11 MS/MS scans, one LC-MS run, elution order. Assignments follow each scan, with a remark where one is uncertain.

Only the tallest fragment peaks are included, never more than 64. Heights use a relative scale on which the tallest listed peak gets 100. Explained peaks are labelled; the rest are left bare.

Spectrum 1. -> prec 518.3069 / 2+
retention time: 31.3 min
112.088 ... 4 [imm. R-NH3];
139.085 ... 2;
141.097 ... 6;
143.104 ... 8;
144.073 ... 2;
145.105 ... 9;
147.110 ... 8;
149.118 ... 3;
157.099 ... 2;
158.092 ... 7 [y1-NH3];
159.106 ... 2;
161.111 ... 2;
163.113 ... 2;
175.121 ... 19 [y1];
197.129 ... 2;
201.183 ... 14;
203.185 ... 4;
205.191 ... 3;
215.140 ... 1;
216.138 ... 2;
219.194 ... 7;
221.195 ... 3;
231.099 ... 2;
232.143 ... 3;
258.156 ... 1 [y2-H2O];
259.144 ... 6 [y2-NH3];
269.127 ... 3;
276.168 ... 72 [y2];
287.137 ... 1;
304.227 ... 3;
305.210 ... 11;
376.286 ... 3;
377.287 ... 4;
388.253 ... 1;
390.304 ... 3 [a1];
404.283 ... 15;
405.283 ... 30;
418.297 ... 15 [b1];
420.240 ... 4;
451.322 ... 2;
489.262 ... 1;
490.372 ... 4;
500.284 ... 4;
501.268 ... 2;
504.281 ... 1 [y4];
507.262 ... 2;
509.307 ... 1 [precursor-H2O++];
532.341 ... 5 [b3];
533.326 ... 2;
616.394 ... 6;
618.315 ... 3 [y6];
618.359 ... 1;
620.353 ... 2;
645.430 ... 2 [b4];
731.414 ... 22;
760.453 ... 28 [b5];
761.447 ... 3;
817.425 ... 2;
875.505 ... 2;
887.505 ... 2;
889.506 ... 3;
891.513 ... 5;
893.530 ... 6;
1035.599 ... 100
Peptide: [iTRAQ8plex]-LGGLDTR
Reliability: leaning

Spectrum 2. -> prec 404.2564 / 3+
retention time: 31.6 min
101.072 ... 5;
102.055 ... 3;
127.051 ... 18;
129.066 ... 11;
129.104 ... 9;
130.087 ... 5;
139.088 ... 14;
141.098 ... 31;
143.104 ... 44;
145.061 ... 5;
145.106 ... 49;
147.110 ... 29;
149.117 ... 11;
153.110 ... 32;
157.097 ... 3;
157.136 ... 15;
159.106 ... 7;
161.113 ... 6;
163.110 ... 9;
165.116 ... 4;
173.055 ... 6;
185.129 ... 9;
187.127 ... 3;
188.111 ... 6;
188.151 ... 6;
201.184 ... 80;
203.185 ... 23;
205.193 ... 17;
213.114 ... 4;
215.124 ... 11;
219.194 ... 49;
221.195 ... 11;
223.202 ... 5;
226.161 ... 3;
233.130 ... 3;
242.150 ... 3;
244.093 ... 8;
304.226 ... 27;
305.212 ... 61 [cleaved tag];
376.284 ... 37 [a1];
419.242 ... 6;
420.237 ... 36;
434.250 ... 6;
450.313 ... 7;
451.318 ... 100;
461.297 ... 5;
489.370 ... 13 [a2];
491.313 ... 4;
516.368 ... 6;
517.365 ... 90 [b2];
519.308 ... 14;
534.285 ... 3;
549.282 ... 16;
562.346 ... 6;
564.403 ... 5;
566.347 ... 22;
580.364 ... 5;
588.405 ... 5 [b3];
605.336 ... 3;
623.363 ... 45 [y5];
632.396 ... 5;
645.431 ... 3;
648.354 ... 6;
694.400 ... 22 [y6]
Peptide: [iTRAQ8plex]-VLAPHLTR
Reliability: leaning

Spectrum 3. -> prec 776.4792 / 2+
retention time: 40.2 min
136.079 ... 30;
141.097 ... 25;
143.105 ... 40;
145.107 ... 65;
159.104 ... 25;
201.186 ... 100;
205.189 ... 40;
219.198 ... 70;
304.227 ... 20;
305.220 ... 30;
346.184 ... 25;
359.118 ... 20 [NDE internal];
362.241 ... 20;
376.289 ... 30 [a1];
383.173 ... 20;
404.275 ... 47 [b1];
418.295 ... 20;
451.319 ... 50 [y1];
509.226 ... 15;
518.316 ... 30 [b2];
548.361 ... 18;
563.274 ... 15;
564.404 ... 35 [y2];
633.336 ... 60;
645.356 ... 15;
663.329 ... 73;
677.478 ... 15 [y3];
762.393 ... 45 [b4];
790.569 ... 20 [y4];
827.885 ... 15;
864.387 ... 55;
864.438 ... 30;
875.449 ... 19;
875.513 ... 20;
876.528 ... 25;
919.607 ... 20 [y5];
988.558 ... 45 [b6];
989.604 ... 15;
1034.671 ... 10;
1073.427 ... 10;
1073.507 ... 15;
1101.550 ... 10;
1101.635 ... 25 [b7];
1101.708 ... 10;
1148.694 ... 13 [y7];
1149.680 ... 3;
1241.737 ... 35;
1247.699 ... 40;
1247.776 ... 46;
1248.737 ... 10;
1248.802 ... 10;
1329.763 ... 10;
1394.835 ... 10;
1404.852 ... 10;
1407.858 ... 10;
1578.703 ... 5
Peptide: [iTRAQ8plex]-VNDEIIIK[iTRAQ8plex]
Reliability: confident

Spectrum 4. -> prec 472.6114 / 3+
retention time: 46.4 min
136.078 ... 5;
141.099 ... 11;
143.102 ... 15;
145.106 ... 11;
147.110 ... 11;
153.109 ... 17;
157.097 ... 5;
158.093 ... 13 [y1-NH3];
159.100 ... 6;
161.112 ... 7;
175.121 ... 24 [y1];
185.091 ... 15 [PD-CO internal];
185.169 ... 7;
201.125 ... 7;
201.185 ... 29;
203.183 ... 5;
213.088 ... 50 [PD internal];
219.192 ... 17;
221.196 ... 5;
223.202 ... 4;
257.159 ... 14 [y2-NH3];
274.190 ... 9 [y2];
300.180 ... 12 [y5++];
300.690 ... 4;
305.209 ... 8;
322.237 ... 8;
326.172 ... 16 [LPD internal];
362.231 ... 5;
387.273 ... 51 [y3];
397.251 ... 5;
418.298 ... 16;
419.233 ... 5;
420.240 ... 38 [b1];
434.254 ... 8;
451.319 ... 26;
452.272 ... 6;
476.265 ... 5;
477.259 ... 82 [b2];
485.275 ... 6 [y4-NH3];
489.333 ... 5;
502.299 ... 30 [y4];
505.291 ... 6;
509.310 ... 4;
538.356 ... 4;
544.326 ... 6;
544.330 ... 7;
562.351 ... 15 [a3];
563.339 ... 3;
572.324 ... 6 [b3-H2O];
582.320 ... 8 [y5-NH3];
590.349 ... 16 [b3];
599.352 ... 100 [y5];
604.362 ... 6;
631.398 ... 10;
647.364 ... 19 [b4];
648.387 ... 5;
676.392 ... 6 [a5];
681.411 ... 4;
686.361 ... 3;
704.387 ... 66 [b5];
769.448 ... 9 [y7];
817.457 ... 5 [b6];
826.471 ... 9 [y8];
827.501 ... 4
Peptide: [iTRAQ8plex]-DGLGGLPDIVR
Reliability: confident

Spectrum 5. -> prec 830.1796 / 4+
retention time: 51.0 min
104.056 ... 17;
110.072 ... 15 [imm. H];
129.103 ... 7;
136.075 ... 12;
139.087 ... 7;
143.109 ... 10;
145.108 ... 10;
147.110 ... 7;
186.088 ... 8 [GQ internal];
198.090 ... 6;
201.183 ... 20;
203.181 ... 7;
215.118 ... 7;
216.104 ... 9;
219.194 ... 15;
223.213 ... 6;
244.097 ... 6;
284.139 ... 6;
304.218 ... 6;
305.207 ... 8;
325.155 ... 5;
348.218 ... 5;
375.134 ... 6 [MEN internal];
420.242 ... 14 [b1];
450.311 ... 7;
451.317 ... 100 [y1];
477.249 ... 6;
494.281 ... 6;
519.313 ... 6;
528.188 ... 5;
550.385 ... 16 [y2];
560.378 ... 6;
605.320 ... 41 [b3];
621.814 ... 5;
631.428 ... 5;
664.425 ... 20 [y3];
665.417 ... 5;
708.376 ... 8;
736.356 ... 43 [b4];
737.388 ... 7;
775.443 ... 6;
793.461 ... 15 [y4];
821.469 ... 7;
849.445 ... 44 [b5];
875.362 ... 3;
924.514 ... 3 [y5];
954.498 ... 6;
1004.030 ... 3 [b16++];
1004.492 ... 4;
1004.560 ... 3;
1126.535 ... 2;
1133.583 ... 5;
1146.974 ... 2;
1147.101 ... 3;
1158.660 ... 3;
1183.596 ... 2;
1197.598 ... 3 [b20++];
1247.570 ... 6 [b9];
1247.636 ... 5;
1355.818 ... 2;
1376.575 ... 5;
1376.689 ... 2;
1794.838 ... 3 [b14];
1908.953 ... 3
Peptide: [iTRAQ8plex]-DGQMLPGEDEPLHALVTANTMENVK[iTRAQ8plex]
Reliability: confident

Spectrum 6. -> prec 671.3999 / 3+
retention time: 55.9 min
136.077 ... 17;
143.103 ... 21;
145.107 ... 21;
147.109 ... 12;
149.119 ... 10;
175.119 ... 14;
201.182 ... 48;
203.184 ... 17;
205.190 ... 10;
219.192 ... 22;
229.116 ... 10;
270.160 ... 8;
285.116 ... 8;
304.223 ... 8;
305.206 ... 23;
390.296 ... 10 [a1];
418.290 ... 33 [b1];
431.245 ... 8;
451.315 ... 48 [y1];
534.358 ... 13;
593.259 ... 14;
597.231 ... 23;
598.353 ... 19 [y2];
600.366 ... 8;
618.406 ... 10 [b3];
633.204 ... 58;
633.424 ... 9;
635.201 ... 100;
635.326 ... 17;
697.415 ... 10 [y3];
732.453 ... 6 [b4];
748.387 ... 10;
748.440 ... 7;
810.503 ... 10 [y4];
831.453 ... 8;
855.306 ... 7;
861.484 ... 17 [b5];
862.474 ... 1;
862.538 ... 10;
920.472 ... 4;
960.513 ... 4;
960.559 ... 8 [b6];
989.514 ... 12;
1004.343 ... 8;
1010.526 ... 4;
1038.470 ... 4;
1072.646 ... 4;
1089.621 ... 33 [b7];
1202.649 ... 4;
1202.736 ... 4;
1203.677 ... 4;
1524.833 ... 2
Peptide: [iTRAQ8plex]-ITVNEVELLVM[Oxidation]K[iTRAQ8plex]
Reliability: confident

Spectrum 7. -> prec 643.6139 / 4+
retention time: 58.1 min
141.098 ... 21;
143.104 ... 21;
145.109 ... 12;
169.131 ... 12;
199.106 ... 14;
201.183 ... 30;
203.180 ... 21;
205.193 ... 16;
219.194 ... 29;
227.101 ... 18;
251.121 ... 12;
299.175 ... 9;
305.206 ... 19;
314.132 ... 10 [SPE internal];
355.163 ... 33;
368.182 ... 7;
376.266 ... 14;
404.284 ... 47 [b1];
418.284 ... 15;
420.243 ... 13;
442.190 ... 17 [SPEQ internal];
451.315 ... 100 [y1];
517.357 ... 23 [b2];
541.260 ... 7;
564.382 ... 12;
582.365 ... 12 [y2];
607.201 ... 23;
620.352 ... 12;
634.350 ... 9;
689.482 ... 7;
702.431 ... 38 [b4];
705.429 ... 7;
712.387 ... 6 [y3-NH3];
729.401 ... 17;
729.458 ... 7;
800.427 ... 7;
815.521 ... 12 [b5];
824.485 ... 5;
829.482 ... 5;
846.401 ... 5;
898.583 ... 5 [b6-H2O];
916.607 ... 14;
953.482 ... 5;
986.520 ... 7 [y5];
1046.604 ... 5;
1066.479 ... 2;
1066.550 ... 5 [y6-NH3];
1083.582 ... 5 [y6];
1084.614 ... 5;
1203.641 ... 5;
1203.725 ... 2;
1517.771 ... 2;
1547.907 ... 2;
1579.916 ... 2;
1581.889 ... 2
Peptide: [iTRAQ8plex]-VLGQLTETGVVSPEQFMK[iTRAQ8plex]
Reliability: fairly confident

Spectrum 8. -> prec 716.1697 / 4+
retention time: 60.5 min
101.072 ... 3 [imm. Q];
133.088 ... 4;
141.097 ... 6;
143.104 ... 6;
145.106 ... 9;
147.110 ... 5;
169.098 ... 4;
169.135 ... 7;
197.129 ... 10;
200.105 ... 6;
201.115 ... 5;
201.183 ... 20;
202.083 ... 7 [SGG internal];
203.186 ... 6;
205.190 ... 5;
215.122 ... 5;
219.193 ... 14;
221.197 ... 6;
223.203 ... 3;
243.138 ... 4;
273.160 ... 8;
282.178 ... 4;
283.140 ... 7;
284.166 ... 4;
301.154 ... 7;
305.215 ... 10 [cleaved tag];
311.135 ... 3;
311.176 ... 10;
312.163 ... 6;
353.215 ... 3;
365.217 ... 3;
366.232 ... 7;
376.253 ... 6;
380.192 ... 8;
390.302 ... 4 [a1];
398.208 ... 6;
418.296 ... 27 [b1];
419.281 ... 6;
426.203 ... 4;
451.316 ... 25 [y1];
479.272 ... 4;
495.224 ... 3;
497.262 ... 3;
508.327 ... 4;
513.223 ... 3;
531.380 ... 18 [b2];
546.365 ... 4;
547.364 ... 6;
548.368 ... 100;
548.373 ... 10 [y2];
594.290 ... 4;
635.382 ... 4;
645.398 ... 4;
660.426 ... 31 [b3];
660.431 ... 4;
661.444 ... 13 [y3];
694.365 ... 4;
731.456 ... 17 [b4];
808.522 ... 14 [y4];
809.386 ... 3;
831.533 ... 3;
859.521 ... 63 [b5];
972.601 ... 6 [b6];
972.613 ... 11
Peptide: [iTRAQ8plex]-LLEAQIASGGVVDPVNSVFLPK[iTRAQ8plex]
Reliability: fairly confident

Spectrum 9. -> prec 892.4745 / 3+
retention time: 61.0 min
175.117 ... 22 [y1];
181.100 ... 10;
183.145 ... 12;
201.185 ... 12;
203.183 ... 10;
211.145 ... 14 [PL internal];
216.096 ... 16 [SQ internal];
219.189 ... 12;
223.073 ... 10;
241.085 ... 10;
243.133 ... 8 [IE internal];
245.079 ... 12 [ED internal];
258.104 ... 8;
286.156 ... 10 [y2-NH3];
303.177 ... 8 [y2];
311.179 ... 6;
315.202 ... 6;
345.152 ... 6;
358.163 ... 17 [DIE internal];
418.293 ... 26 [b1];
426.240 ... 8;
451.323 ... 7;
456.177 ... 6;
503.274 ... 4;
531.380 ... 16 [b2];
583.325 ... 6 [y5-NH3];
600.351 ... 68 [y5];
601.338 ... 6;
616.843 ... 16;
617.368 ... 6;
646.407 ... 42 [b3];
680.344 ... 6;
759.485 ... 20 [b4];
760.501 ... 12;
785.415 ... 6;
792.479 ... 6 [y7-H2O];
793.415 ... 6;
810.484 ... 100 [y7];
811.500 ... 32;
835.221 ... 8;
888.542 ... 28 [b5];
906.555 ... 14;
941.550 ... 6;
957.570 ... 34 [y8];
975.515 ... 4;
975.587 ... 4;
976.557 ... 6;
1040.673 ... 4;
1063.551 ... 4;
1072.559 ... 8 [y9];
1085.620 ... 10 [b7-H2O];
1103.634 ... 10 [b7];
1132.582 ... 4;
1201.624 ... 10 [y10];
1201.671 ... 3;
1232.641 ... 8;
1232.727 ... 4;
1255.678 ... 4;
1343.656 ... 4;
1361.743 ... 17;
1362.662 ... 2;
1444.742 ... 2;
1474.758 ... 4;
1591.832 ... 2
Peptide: [iTRAQ8plex]-LLDIESQEELEDFPLPTVQR
Reliability: confident

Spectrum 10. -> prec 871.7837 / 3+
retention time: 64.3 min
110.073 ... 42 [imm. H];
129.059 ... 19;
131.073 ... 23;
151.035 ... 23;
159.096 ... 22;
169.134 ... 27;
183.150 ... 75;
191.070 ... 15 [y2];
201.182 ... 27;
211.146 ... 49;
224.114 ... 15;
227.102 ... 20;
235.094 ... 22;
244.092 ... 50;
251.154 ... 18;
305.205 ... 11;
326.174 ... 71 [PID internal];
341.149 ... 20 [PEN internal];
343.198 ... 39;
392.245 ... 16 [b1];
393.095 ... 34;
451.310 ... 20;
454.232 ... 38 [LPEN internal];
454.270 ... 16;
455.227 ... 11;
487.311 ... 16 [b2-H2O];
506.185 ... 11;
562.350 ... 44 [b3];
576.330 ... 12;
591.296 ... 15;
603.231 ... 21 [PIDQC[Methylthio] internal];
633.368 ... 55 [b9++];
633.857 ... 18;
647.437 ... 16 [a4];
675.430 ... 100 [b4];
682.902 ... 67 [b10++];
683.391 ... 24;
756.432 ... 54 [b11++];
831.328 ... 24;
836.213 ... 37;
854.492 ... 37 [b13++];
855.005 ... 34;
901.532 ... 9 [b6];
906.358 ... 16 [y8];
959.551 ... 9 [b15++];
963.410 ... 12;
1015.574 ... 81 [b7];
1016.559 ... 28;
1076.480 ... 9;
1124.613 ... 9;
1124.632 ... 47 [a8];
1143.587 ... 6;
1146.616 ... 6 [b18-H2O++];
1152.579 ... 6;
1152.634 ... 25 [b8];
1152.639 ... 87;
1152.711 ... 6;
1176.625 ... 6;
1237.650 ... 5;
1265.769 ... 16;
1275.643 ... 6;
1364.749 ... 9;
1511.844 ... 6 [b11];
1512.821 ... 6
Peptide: [iTRAQ8plex]-SLGLPENHIVFPVPIDQC[Methylthio]IDG
Reliability: confident

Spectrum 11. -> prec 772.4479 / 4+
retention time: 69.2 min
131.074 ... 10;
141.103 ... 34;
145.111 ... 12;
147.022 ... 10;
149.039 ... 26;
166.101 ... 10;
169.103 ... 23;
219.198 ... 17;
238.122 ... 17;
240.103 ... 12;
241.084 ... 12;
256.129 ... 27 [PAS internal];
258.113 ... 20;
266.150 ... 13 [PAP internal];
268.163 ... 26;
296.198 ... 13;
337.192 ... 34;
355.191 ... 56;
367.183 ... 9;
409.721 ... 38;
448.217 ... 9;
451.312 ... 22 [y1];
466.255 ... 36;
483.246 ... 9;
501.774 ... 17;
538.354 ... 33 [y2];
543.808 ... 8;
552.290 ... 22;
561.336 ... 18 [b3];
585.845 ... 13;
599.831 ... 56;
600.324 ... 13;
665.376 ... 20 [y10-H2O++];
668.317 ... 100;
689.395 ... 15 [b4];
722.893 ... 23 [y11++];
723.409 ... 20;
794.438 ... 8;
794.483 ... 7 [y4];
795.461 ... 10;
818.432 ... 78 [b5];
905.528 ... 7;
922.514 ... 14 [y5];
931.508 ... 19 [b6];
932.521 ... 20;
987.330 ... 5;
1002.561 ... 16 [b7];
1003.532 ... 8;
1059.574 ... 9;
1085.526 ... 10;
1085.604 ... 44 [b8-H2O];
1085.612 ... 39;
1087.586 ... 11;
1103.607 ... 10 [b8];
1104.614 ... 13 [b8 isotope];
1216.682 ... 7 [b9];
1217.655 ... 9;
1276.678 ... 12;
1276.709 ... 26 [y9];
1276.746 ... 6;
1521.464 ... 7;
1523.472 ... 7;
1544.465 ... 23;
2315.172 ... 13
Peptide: [iTRAQ8plex]-NAAQELATLLLSLPAPASVQQQSK[iTRAQ8plex]
Reliability: confident

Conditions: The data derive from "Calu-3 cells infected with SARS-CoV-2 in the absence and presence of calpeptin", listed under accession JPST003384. Organism: Homo sapiens. Cell lysate proteins digested and fractionated (apparently cation exchange, CEX fractions); 85 min LC gradient on a TripleTOF 5600. Conditions of this sample: strain: Calu-3; material: cells. The peptides come from proteins digested with trypsin. Spectra were acquired on TripleTOF 5600.